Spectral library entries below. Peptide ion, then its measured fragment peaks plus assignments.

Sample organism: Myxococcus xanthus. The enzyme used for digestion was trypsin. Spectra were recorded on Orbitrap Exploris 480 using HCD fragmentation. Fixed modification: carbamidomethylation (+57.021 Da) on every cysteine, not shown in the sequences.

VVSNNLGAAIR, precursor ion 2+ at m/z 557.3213
1) 253.191 / 12
2) 255.145 / 4
3) 260.140 / 3
4) 272.171 / 5
5) 274.119 / 4
6) 283.143 / 3
7) 286.176 / 6 b3
8) 288.135 / 5
9) 288.202 / 3 y2
10) 298.214 / 4
11) 299.099 / 2
12) 305.135 / 3
13) 313.129 / 3
14) 316.124 / 5 internal-SNN
15) 323.146 / 9
16) 331.140 / 3
17) 333.153 / 3
18) 343.201 / 4
19) 348.168 / 4
20) 359.240 / 6 y3
21) 367.664 / 3
22) 383.305 / 3
23) 385.244 / 2
24) 410.178 / 7
25) 415.265 / 3
26) 420.186 / 3
27) 421.201 / 4
28) 426.195 / 5
29) 430.276 / 5 y4
30) 435.198 / 5
31) 441.228 / 5
32) 449.743 / 2 y9-NH3^2
33) 463.205 / 7
34) 465.784 / 30
35) 470.337 / 5
36) 472.276 / 8
37) 478.719 / 2
38) 480.219 / 3
39) 481.216 / 8
40) 487.299 / 45 y5
41) 497.228 / 3
42) 498.223 / 4
43) 499.276 / 2 y10-NH3^2
44) 499.768 / 3
45) 509.345 / 2
46) 511.294 / 7
47) 521.346 / 7
48) 522.328 / 4
49) 524.786 / 3
50) 527.355 / 6
51) 529.371 / 18
52) 539.356 / 37
53) 540.352 / 3
54) 548.318 / 3 precursor-H2O^2
55) 548.841 / 6
56) 564.252 / 7
57) 582.256 / 10
58) 600.383 / 16 y6
59) 617.287 / 5
60) 621.282 / 2
61) 639.290 / 3
62) 647.289 / 18
63) 656.308 / 4
64) 659.410 / 15
65) 665.299 / 26
66) 683.306 / 20
67) 697.400 / 2 y7-NH3
68) 713.425 / 4
69) 714.425 / 17 y7
70) 752.330 / 3
71) 772.491 / 4
72) 780.355 / 2
73) 784.460 / 2
74) 791.339 / 3
75) 807.387 / 4
76) 809.354 / 15
77) 811.470 / 2
78) 823.387 / 2
79) 827.360 / 9
80) 828.478 / 14
81) 829.511 / 16
82) 833.370 / 2
83) 841.395 / 5
84) 851.377 / 10
85) 866.386 / 2
86) 869.385 / 9
87) 883.403 / 4
88) 886.415 / 13
89) 897.531 / 7
90) 898.476 / 9 y9-NH3
91) 915.500 / 100 y9
92) 926.469 / 2
93) 927.431 / 3
94) 930.561 / 35
95) 938.404 / 3
96) 956.429 / 3
97) 957.474 / 5
98) 968.582 / 2
99) 999.496 / 2
100) 1014.573 / 6 y10
How sure: near certain, 99%

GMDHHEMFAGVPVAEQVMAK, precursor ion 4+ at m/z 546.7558
1) 261.118 / 7
2) 261.156 / 5
3) 268.166 / 3 internal-PVA
4) 270.109 / 7
5) 272.125 / 2
6) 274.213 / 4
7) 282.109 / 5
8) 300.121 / 2
9) 317.660 / 5
10) 319.122 / 4
11) 329.144 / 5 internal-AEQ
12) 343.199 / 4
13) 344.170 / 3
14) 349.190 / 8 y3
15) 361.199 / 19
16) 367.196 / 3
17) 369.183 / 3
18) 385.213 / 4
19) 419.652 / 2 b7^2
20) 428.216 / 4 internal-VAEQ
21) 447.237 / 3
22) 448.257 / 6 y4
23) 458.211 / 6
24) 467.215 / 5
25) 479.184 / 3
26) 479.692 / 3
27) 486.768 / 7 y9^2
28) 487.261 / 3
29) 493.183 / 5 b8^2
30) 499.303 / 3
31) 503.589 / 3
32) 504.200 / 4
33) 515.331 / 5
34) 521.229 / 100
35) 528.704 / 5 b9^2
36) 536.284 / 5
37) 537.791 / 14
38) 541.288 / 5
39) 550.282 / 12
40) 557.215 / 40 b10^2
41) 559.296 / 3 y5-NH3
42) 576.321 / 5 y5
43) 578.793 / 6
44) 585.817 / 7
45) 590.809 / 3
46) 592.752 / 10
47) 599.815 / 10
48) 606.748 / 17 b11^2
49) 610.298 / 7
50) 614.324 / 4
51) 619.318 / 4
52) 628.325 / 34
53) 634.313 / 18
54) 651.357 / 2
55) 655.278 / 3 b12^2
56) 655.771 / 3
57) 657.029 / 6
58) 684.834 / 2
59) 685.358 / 5
60) 690.388 / 2
61) 703.388 / 6
62) 705.360 / 9 y6
63) 711.354 / 4
64) 721.343 / 25
65) 728.342 / 3
66) 734.364 / 20
67) 738.363 / 5
68) 743.344 / 3
69) 755.371 / 3
70) 763.884 / 4
71) 768.875 / 13
72) 776.397 / 27 y7
73) 777.881 / 14
74) 800.378 / 2
75) 818.352 / 4
76) 825.416 / 2
77) 836.371 / 15
78) 838.306 / 3 b7
79) 851.444 / 7
80) 856.435 / 2
81) 872.391 / 5
82) 875.465 / 5 y8
83) 889.445 / 3
84) 913.464 / 2
85) 946.478 / 3
86) 971.461 / 5
87) 1012.447 / 2
88) 1028.479 / 8
89) 1081.504 / 3
90) 1099.549 / 7
91) 1113.423 / 14 b10
92) 1156.575 / 2
93) 1184.566 / 3
94) 1198.614 / 5
95) 1212.484 / 5 b11
96) 1214.499 / 2
97) 1240.557 / 7
98) 1255.642 / 4
99) 1309.589 / 2
100) 1327.596 / 3
How sure: near certain, 99%

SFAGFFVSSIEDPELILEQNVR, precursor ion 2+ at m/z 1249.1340
1) 274.188 / 3 y2
2) 276.135 / 5 internal-FAG
3) 288.135 / 2 b3-H2O
4) 295.145 / 3 internal-FF
5) 306.144 / 3 b3
6) 309.159 / 2
7) 334.177 / 3 internal-FVS
8) 337.155 / 5
9) 345.156 / 13 b4-H2O
10) 352.166 / 7 internal-GFF
11) 363.166 / 9 b4
12) 378.182 / 4
13) 388.231 / 7 y3
14) 395.208 / 6
15) 408.192 / 5
16) 417.214 / 3
17) 421.184 / 2
18) 423.200 / 7 internal-FAGF
19) 447.205 / 4
20) 451.238 / 4 internal-GFFV
21) 464.230 / 7
22) 465.215 / 7
23) 475.196 / 2
24) 482.240 / 13 a5
25) 492.224 / 33 b5-H2O
26) 494.280 / 3
27) 510.235 / 15 b5
28) 516.289 / 16 y4
29) 522.271 / 5
30) 525.250 / 2
31) 538.267 / 3
32) 564.282 / 5
33) 568.267 / 2
34) 570.272 / 2
35) 579.253 / 3
36) 581.309 / 2
37) 584.286 / 3
38) 591.292 / 4
39) 594.276 / 2
40) 609.304 / 6
41) 611.295 / 4
42) 612.284 / 5
43) 624.320 / 2
44) 629.308 / 9 a6
45) 631.299 / 2
46) 639.293 / 28 b6-H2O
47) 645.332 / 19 y5
48) 657.304 / 18 b6
49) 666.284 / 2
50) 669.340 / 2
51) 678.324 / 2
52) 692.344 / 3
53) 710.378 / 2
54) 711.353 / 5
55) 726.329 / 3
56) 728.377 / 8 a7
57) 738.361 / 14 b7-H2O
58) 744.344 / 2
59) 756.372 / 14 b7
60) 758.416 / 37 y6
61) 778.355 / 2
62) 791.409 / 2
63) 807.376 / 2
64) 813.363 / 2
65) 825.393 / 6 b8-H2O
66) 839.413 / 2
67) 843.404 / 6 b8
68) 871.502 / 17 y7
69) 894.416 / 5
70) 895.404 / 2
71) 912.430 / 5 b9-H2O
72) 930.440 / 2 b9
73) 938.481 / 2
74) 984.589 / 8 y8
75) 1007.500 / 3
76) 1025.510 / 7 b10-H2O
77) 1113.634 / 2 y9
78) 1172.551 / 2
79) 1193.676 / 2
80) 1210.681 / 100 y10
81) 1250.769 / 2
82) 1287.585 / 4 b12
83) 1325.707 / 30 y11
84) 1436.744 / 4 y12-H2O
85) 1437.721 / 4 y12-NH3
86) 1454.750 / 61 y12
87) 1567.831 / 23 y13
88) 1637.874 / 2
89) 1654.874 / 32 y14
90) 1705.884 / 2
91) 1723.902 / 4 y15-H2O
92) 1724.880 / 5 y15-NH3
93) 1740.889 / 3
94) 1741.908 / 81 y15
95) 1743.866 / 25
96) 1744.807 / 2
97) 1840.975 / 29 y16
98) 1842.950 / 10
99) 1988.042 / 16 y17
100) 2193.145 / 2
How sure: near certain, 99%

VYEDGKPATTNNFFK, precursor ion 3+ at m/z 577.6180
1) 259.091 / 6
2) 263.139 / 10 b2
3) 265.118 / 7
4) 280.145 / 9
5) 283.140 / 8
6) 286.138 / 4
7) 293.112 / 5
8) 294.181 / 7 y2
9) 301.151 / 6 internal-DGK
10) 333.188 / 8
11) 336.686 / 2
12) 354.166 / 2
13) 355.068 / 3
14) 356.218 / 8
15) 372.176 / 13
16) 376.160 / 3 internal-NNF
17) 377.229 / 3
18) 379.711 / 3
19) 394.172 / 9
20) 407.730 / 3
21) 408.141 / 3 internal-YED
22) 412.181 / 4
23) 416.736 / 2
24) 430.193 / 3 internal-EDGK
25) 438.220 / 2
26) 457.272 / 3
27) 458.234 / 3
28) 462.227 / 3
29) 467.251 / 3
30) 481.251 / 2
31) 485.261 / 14
32) 509.614 / 5
33) 509.946 / 6
34) 513.262 / 2
35) 520.264 / 7 y9^2
36) 521.254 / 3
37) 522.269 / 3
38) 532.245 / 2
39) 542.260 / 2
40) 547.237 / 2
41) 555.289 / 3 y4
42) 557.310 / 3
43) 559.283 / 69
44) 570.348 / 3
45) 572.968 / 3
46) 581.780 / 3
47) 582.266 / 4
48) 584.311 / 2 y10^2
49) 593.258 / 3
50) 596.765 / 2
51) 597.259 / 2
52) 598.341 / 2
53) 602.361 / 3
54) 605.773 / 5
55) 612.822 / 5 y11^2
56) 646.302 / 4
57) 646.799 / 5
58) 655.311 / 15
59) 669.335 / 3 y5
60) 670.336 / 7 y12^2
61) 672.367 / 21
62) 685.397 / 4
63) 704.844 / 2
64) 715.387 / 3
65) 716.844 / 2
66) 717.373 / 2
67) 725.849 / 8 y13-H2O^2
68) 734.856 / 14 y13^2
69) 743.374 / 2
70) 746.349 / 2
71) 754.396 / 2
72) 757.392 / 4
73) 758.412 / 7
74) 763.914 / 8
75) 770.381 / 4 y6
76) 774.400 / 7
77) 783.398 / 3
78) 801.410 / 35
79) 816.385 / 12 y14^2
80) 839.435 / 3
81) 848.427 / 3
82) 853.451 / 3
83) 862.420 / 2
84) 871.431 / 6 y7
85) 893.412 / 2
86) 903.454 / 4
87) 912.442 / 7
88) 930.452 / 100
89) 942.468 / 5 y8
90) 964.420 / 2
91) 982.435 / 3
92) 1021.513 / 3 y9-H2O
93) 1022.497 / 5 y9-NH3
94) 1039.520 / 65 y9
95) 1043.535 / 21
96) 1050.523 / 3
97) 1094.448 / 2
98) 1111.474 / 6
99) 1193.519 / 2
100) 1210.550 / 2
How sure: near certain, 99%

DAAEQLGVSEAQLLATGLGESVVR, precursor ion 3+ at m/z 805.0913
1) 258.106 / 19 b3
2) 260.106 / 100
3) 274.185 / 18 y2
4) 314.206 / 17
5) 384.149 / 10
6) 387.148 / 10 b4
7) 391.146 / 14
8) 411.247 / 13
9) 460.282 / 12 y4
10) 515.210 / 10 b5
11) 521.814 / 11
12) 548.305 / 11
13) 555.295 / 13
14) 589.324 / 13 y5
15) 628.290 / 17 b6
16) 634.333 / 9
17) 634.841 / 10
18) 646.355 / 52 y6
19) 648.333 / 23
20) 685.338 / 11
21) 686.877 / 13
22) 687.367 / 10
23) 695.376 / 17
24) 704.871 / 9
25) 705.370 / 19
26) 727.863 / 15
27) 728.367 / 17
28) 751.403 / 10
29) 756.375 / 11
30) 759.444 / 12 y7
31) 767.379 / 18
32) 767.629 / 11
33) 776.387 / 10
34) 777.409 / 15
35) 784.392 / 23 b8
36) 787.381 / 10
37) 795.893 / 18
38) 796.435 / 31
39) 799.094 / 12 precursor-H2O^3
40) 799.430 / 22 precursor-NH3^3
41) 799.736 / 11
42) 801.444 / 18
43) 812.917 / 10
44) 813.427 / 24
45) 816.454 / 47 y8
46) 817.448 / 20
47) 825.968 / 9
48) 838.094 / 10
49) 847.117 / 19
50) 862.962 / 10
51) 875.426 / 11
52) 881.104 / 23
53) 884.456 / 10
54) 896.139 / 21
55) 896.988 / 9
56) 912.527 / 12
57) 913.476 / 9
58) 914.515 / 22
59) 915.524 / 29
60) 916.515 / 13
61) 917.501 / 44 y9
62) 918.793 / 37
63) 936.474 / 16
64) 937.497 / 15
65) 938.505 / 29
66) 938.823 / 21
67) 942.482 / 58
68) 951.494 / 10
69) 970.503 / 17
70) 980.486 / 17
71) 981.505 / 11
72) 985.826 / 16
73) 986.153 / 68
74) 986.810 / 73
75) 988.540 / 46 y10
76) 990.531 / 12
77) 1000.850 / 12
78) 1008.540 / 28
79) 1023.160 / 27
80) 1024.522 / 10
81) 1029.513 / 11
82) 1037.528 / 16
83) 1078.030 / 10
84) 1101.625 / 27 y11
85) 1105.573 / 10 y22-NH3^2
86) 1109.587 / 35
87) 1110.574 / 23
88) 1153.681 / 9
89) 1163.583 / 14
90) 1164.069 / 9
91) 1171.648 / 10
92) 1172.672 / 11
93) 1197.590 / 11
94) 1200.544 / 11
95) 1214.713 / 13 y12
96) 1256.628 / 12
97) 1295.651 / 17
98) 1296.678 / 14
99) 1312.627 / 14 b13
100) 1321.146 / 12
How sure: near certain, 99%